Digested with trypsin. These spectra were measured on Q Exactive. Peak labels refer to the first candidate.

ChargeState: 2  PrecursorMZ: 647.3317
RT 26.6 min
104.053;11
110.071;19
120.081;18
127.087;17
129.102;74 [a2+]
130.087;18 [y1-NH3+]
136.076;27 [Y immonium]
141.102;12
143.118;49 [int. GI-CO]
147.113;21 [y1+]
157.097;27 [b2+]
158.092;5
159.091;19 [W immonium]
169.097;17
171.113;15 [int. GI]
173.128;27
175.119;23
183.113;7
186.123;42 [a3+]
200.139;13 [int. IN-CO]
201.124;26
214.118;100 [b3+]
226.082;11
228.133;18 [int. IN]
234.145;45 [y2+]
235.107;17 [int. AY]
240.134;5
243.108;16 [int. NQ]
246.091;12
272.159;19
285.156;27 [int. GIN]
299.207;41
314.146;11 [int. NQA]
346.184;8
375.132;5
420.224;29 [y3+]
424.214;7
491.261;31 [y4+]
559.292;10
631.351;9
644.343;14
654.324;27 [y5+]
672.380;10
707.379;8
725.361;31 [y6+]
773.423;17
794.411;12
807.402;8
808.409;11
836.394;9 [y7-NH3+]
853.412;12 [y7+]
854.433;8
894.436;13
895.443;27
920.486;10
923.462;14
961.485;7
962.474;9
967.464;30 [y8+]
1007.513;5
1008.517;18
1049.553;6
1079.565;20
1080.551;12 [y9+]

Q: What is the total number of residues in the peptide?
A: Residue count: 12.

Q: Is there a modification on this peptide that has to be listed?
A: None to report.

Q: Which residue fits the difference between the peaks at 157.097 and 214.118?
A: Gap of 57.021 observed, consistent with residue mass 57.021 for glycine (G).

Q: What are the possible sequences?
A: VGGINQAYAWSK
ID confidence: 99%
Likely also present: SLAVEYAQSGIR (2+, m/z 647.34): y1+ 175.119, b2+ 201.124, b3+ 272.159, y6+ 631.351, y7+ 794.411, y8+ 923.462